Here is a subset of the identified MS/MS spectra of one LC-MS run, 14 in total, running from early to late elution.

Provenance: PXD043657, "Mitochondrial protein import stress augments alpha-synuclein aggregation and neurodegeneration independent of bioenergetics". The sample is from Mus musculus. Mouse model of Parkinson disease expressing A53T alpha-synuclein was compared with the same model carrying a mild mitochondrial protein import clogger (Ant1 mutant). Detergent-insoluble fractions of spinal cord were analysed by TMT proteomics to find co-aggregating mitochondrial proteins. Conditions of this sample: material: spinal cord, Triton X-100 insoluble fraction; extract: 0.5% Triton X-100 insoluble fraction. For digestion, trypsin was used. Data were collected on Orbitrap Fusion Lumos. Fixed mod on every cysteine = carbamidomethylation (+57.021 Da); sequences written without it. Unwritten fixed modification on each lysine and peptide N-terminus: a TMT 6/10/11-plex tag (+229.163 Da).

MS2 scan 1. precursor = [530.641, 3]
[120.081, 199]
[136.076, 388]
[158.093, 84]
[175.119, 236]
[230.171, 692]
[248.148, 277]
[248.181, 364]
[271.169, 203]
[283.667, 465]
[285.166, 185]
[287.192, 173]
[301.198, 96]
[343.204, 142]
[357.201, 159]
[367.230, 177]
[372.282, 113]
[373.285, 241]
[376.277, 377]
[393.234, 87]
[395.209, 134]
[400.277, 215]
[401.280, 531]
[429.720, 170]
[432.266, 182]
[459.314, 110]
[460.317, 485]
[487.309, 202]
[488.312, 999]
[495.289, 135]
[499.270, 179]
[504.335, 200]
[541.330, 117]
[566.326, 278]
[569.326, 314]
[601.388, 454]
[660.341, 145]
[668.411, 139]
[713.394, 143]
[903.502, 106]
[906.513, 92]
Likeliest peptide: TTHYGSLPQK
P(correct): 99%
Formula: C66[13C]8H118N16[15N]2O20; Explained intensity: 35%; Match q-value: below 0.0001
Assigned peaks:
ion	m/z
imm(Y)	136.076
intact tag	230.171
b3++	285.166
y3++	301.198
y1	376.277
b5++	395.209
b6-H2O++	429.720
b2	432.266
y2-NH3	487.309
y2	504.335
a3	541.330
b3	569.326
y3	601.388

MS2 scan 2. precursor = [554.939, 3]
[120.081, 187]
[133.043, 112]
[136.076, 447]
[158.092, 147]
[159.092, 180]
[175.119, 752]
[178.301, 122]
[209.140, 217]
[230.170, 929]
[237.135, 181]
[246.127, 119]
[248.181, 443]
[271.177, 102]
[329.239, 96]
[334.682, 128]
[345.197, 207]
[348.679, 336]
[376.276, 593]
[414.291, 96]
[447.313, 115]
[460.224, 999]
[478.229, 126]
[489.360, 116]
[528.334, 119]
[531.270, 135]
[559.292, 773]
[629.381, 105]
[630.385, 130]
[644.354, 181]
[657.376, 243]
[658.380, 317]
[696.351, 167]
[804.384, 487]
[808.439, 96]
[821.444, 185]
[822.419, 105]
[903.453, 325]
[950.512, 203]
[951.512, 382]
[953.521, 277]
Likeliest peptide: DDVHVCIM[+15.9949]CLR
P(correct): 99%
Formula: C65[13C]4H116N19[15N]O21S3; Explained intensity: 53%; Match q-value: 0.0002
Assigned peaks:
ion	m/z
imm(C(cam))	133.043
y1-NH3	158.092
y1	175.119
intact tag	230.170
y2-NH3	271.177
b1	345.197
b4++	348.679
b2	460.224
b6++	478.229
y4-CH4SO	531.270
b3	559.292
y5-CH4SO	644.354
b4	696.351
y6-CH4SO	804.384
y7-CH4SO	903.453

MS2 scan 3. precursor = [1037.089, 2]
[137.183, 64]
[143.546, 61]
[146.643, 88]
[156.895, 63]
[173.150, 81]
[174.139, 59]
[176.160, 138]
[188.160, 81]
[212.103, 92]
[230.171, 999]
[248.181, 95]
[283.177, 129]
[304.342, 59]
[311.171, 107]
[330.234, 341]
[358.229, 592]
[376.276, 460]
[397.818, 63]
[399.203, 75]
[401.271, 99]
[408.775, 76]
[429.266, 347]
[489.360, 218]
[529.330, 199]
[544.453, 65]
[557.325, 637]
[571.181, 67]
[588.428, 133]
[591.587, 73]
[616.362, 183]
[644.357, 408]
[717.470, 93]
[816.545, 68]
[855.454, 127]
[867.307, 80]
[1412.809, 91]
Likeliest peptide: QAQSPGGVSSEVEVLK
P(correct): 99%
Formula: C84[13C]8H155N21[15N]2O30; Explained intensity: 77%; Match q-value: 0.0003
Assigned peaks:
ion	m/z
int PGG	212.103
intact tag	230.171
int PGGV	311.171
a1	330.234
b1	358.229
y1	376.276
a2	401.271
b2	429.266
y2	489.360
a3	529.330
b3	557.325
y3	588.428
a4	616.362
b4	644.357
y4	717.470
y5	816.545
b7	855.454

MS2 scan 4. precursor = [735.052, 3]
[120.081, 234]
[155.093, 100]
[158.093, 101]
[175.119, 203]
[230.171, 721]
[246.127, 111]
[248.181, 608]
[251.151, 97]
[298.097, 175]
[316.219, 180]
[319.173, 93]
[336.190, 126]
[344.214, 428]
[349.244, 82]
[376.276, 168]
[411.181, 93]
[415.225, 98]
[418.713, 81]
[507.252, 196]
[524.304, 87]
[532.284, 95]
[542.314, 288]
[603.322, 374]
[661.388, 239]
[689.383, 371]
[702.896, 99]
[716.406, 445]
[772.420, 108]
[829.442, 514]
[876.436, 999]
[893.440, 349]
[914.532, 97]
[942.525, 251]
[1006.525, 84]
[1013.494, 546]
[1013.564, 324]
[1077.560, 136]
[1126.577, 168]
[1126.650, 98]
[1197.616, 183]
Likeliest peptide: NPTFM[+15.9949]GLALHCIANVGSR
P(correct): 99%
Formula: C92[13C]4H156N27[15N]O27S2; Explained intensity: 84%; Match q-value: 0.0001
Assigned peaks:
ion	m/z
imm(F)	120.081
y1-NH3	158.093
y1	175.119
intact tag	230.171
int LH	251.151
int HC	298.097
a1	316.219
y3	319.173
b1	344.214
int LHC	411.181
y9++	507.252
b3-H2O	524.304
y5	532.284
b3	542.314
y6	603.322
a4	661.388
b4	689.383
y7	716.406
b5-CH4SO	772.420
b6-CH4SO	829.442
y8	876.436
b6	893.440
b7-CH4SO	942.525
b7	1006.525
y9	1013.494
b8-CH4SO	1013.564
b8	1077.560
y10	1126.577
b9-CH4SO	1126.650
y11	1197.616

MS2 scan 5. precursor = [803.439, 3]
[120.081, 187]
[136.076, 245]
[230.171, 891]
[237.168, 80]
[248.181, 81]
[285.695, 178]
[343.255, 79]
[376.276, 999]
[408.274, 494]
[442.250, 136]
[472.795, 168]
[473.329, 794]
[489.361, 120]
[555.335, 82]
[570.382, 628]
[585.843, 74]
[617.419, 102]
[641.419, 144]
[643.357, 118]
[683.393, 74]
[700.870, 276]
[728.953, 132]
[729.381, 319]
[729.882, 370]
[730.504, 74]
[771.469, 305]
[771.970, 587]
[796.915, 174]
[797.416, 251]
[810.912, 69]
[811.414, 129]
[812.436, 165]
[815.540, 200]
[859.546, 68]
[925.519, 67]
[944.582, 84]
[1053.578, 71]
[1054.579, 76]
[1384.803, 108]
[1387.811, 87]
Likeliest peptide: IKDEPEDDGYFAPPK
P(correct): 99%
Formula: C102[13C]12H173N20[15N]3O33; Explained intensity: 70%; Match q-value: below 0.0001
Assigned peaks:
ion	m/z
imm(F)	120.081
imm(Y)	136.076
intact tag	230.171
y2++	237.168
y3++	285.695
b1	343.255
y1	376.276
b3++	408.274
b4++	472.795
y2	473.329
y3	570.382
b6++	585.843
y4	641.419
b7++	643.357
b8++	700.870
b9++	729.381
b9++ isotope	729.882
b10++	810.912
b10++ isotope	811.414
b3	815.540
b4	944.582

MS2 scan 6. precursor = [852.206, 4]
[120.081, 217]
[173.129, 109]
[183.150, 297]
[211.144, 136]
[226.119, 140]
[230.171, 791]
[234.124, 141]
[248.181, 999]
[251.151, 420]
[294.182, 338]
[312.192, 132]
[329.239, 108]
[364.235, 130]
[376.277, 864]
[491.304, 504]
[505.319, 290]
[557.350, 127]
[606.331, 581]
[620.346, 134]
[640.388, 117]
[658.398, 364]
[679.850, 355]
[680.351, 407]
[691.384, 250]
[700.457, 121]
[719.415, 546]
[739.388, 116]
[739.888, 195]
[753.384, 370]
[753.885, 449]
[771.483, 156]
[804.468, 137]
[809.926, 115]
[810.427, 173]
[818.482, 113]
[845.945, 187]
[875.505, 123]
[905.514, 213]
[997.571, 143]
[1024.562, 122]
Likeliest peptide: LHLQSTDYGNFLANEASPLTVSVIDDK
P(correct): 90%
Formula: C146[13C]8H243N35[15N]2O49; Explained intensity: 56%; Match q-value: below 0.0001
Assigned peaks:
ion	m/z
imm(F)	120.081
intact tag	230.171
int PLT-H2O	294.182
int PLT	312.192
y1	376.277
y2	491.304
y3	606.331
b10++	679.850
b10++ isotope	680.351
y4	719.415
b11++	753.384
b11++ isotope	753.885
b12++	809.926
b12++ isotope	810.427
y5	818.482
y6	905.514
b7	1024.562

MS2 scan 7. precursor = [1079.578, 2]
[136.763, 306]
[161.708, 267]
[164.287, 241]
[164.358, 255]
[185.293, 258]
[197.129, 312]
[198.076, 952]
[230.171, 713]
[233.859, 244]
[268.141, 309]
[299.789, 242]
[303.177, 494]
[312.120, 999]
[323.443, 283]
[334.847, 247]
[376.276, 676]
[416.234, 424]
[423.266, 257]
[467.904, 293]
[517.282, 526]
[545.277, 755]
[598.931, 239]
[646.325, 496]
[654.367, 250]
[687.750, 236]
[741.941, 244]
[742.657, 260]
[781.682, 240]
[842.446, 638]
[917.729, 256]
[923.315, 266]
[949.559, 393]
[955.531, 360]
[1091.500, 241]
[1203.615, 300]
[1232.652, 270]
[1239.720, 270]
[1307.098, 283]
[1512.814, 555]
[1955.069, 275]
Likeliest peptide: GEETPVIVGSALCALEQR
P(correct): 90%
Formula: C89[13C]4H157N24[15N]O31S; Explained intensity: 35%; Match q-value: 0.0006
Assigned peaks:
ion	m/z
intact tag	230.171
y2	303.177
b2	416.234
a3	517.282
b3	545.277
b4	646.325
b6	842.446
b7	955.531
y11	1203.615
y14	1512.814

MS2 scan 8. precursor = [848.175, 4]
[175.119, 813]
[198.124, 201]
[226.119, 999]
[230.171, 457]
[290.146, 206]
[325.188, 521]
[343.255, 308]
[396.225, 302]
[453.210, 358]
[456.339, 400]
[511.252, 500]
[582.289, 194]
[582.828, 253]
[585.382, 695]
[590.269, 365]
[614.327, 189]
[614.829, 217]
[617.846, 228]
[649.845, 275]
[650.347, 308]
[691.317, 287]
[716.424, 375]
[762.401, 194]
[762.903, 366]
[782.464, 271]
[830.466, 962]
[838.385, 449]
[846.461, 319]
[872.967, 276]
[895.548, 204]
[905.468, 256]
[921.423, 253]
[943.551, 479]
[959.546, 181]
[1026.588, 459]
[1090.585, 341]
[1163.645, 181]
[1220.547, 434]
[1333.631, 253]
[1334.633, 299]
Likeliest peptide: LLEMNLM[+15.9949]HAPQVADAILGNQM[+15.9949]FTHYDR
P(correct): 99%
Formula: C145[13C]4H234N39[15N]O44S3; Explained intensity: 84%
Assigned peaks:
ion	m/z
y1	175.119
int PQ-CO	198.124
int PQ	226.119
intact tag	230.171
y2	290.146
int PQV	325.188
b1	343.255
int APQV	396.225
y3	453.210
b2	456.339
int PQVAD	511.252
int PQVADA	582.289
b3	585.382
y4	590.269
b8++	614.327
b8++ isotope	614.829
b9++	649.845
b9++ isotope	650.347
y5	691.317
b4	716.424
b11++	762.401
b5	830.466
y6	838.385
y7-CH4SO	921.423
b6	943.551
b7-CH4SO	1026.588
b7	1090.585
b8-CH4SO	1163.645
y10-CH4SO	1220.547
y11-CH4SO	1333.631
y11-CH4SO isotope	1334.633

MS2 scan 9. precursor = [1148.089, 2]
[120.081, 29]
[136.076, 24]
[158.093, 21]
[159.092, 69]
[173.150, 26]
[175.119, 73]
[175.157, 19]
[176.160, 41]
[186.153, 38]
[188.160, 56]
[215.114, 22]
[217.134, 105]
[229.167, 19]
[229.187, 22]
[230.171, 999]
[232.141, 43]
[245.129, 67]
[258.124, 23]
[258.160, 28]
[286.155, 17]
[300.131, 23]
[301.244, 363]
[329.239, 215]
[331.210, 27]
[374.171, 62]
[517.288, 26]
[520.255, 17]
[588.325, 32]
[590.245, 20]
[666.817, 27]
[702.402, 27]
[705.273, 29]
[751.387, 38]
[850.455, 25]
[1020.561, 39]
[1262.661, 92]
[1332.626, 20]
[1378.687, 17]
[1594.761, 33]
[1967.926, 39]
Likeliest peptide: VPFESEDNQGIVYAWVGR
P(correct): 99%
Formula: C102[13C]4H156N25[15N]O31; Explained intensity: 88%; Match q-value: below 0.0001
Assigned peaks:
ion	m/z
imm(F)	120.081
imm(Y)	136.076
y1-NH3	158.093
imm(W)	159.092
y1	175.119
y2-NH3	215.114
int PF-CO	217.134
intact tag	230.171
y2	232.141
int PF	245.129
int AW	258.124
int WV-CO	258.160
int WV	286.155
int NQG	300.131
a1	301.244
b1	329.239
y3	331.210
int PFE	374.171
y4	517.288
int VYAW	520.255
y5	588.325
int PFESE	590.245
b4	702.402
int PFESED	705.273
y6	751.387
y7	850.455
y9	1020.561
y11	1262.661
b10	1332.626

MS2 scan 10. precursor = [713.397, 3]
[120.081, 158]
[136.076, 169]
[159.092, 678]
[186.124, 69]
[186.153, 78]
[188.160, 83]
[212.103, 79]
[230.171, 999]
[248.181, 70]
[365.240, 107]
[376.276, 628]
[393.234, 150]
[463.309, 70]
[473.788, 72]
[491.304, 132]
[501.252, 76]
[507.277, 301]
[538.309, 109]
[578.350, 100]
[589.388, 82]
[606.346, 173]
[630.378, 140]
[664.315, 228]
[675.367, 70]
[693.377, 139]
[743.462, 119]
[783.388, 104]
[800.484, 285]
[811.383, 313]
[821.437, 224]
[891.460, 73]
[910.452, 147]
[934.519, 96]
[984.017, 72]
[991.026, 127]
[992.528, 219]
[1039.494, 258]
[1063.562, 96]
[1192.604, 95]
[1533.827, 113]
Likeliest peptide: YNVSQLEEWLRDK
P(correct): 99%
Formula: C91[13C]8H154N22[15N]2O28; Explained intensity: 63%; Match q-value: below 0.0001
Assigned peaks:
ion	m/z
imm(Y)	136.076
imm(W)	159.092
intact tag	230.171
a1	365.240
y1	376.276
b1	393.234
y5++	473.788
y2	491.304
b2	507.277
y6++	538.309
a3	578.350
b3	606.346
y3-NH3	630.378
b4-H2O	675.367
b4	693.377
y4-NH3	743.462
b5	821.437
b6	934.519
b7	1063.562
b8	1192.604

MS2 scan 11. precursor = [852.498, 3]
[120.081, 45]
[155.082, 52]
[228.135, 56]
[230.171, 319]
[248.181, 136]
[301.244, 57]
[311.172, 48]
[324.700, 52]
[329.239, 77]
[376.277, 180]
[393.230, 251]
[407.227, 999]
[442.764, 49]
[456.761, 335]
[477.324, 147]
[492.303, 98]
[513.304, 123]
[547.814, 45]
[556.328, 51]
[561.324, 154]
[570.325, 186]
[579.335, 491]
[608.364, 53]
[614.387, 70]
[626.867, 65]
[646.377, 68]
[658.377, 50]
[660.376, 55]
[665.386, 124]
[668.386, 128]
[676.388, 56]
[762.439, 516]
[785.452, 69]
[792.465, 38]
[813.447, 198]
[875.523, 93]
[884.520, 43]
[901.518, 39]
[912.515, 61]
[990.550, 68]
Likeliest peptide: VYSPHVLNLTLVDLPGMTK
P(correct): 99%
Formula: C112[13C]8H197N25[15N]2O31S; Explained intensity: 84%; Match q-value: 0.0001
Assigned peaks:
ion	m/z
int PG	155.082
int LN	228.135
intact tag	230.171
a1	301.244
b1	329.239
y1	376.277
b5++	407.227
b6++	456.761
y2	477.324
b2	492.303
b7++	513.304
b3-H2O	561.324
b8++	570.325
b3	579.335
y3	608.364
b9++	626.867
b4-H2O	658.377
y4	665.386
b10-H2O++	668.386
b4	676.388
y5	762.439
a5	785.452
b5	813.447
y6	875.523
a6	884.520
b6	912.515
y7	990.550

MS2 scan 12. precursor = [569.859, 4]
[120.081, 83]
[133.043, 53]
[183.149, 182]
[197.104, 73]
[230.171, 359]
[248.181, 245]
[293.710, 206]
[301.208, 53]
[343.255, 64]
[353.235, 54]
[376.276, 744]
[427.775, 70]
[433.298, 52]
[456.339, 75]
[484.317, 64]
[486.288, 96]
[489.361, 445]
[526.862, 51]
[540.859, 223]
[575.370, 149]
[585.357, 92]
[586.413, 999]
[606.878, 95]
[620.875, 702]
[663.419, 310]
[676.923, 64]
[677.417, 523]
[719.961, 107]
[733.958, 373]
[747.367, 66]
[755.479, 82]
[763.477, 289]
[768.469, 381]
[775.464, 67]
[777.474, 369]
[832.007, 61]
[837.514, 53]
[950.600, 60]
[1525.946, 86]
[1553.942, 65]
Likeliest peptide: AGQVIRIICILSHPIK
P(correct): 99%
Formula: C98[13C]8H184N26[15N]2O24S; Explained intensity: 73%; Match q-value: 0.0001
Assigned peaks:
ion	m/z
imm(C(cam))	133.043
intact tag	230.171
y3++	293.710
b1	301.208
y1	376.276
b6++	427.775
b7++	484.317
b3	486.288
y2	489.361
b8++	540.859
b4	585.357
y3	586.413
b9++	620.875
b10++	677.417
b11++	733.958
b12-H2O++	768.469
b12++	777.474
b6-NH3	837.514
b7-NH3	950.600
a12	1525.946
b12	1553.942

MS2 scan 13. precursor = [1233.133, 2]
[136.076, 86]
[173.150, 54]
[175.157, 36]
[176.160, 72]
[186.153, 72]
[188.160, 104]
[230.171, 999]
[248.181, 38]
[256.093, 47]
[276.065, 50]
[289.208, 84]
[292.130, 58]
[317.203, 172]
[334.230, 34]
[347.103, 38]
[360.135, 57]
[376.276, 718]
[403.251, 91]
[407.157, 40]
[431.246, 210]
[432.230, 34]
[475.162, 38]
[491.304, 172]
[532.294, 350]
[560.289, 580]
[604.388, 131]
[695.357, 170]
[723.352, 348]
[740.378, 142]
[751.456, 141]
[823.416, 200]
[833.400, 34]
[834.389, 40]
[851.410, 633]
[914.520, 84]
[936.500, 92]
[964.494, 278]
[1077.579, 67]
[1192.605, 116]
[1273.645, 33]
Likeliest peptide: SNEYQLIDCAQYFLDK
P(correct): 99%
Formula: C105[13C]8H171N23[15N]2O34S; Explained intensity: 91%; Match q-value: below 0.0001
Assigned peaks:
ion	m/z
imm(Y)	136.076
intact tag	230.171
int DC	276.065
a1	289.208
int YQ	292.130
b1	317.203
int DCA	347.103
int CAQ	360.135
y1	376.276
a2	403.251
int NEY	407.157
b2	431.246
int DCAQ	475.162
y2	491.304
a3	532.294
b3	560.289
y3	604.388
a4	695.357
b4	723.352
y4	751.456
a5	823.416
b5-H2O	833.400
b5-NH3	834.389
b5	851.410
y5	914.520
a6	936.500
b6	964.494
b7	1077.579
b8	1192.605
y8	1273.645

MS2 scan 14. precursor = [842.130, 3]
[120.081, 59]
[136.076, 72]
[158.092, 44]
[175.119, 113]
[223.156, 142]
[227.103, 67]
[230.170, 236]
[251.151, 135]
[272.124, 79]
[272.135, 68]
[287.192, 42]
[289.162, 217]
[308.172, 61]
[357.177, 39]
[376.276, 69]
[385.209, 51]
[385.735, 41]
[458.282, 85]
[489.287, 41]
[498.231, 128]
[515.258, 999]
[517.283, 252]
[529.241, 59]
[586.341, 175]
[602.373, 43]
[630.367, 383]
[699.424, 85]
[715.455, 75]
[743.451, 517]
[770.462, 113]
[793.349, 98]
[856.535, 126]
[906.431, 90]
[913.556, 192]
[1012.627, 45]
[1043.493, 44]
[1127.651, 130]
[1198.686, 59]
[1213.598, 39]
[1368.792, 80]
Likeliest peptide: GTELLLGVDALGLHIYDPENR
P(correct): 99%
Formula: C110[13C]4H183N28[15N]O35; Explained intensity: 88%; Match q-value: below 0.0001
Assigned peaks:
ion	m/z
imm(Y)	136.076
y1-NH3	158.092
y1	175.119
int LH-CO	223.156
int PE	227.103
intact tag	230.170
int LH	251.151
int GVD	272.124
y2-NH3	272.135
b1	287.192
y2	289.162
int GLH	308.172
int DALG	357.177
int LGVD	385.209
a3	489.287
y4-NH3	498.231
y4	515.258
b3	517.283
int HIYD	529.241
a4	602.373
b4	630.367
a5	715.455
b5	743.451
y6	793.349
b6	856.535
y7	906.431
b7	913.556
b8	1012.627
y8	1043.493
b9	1127.651
b10	1198.686
y10	1213.598
b12	1368.792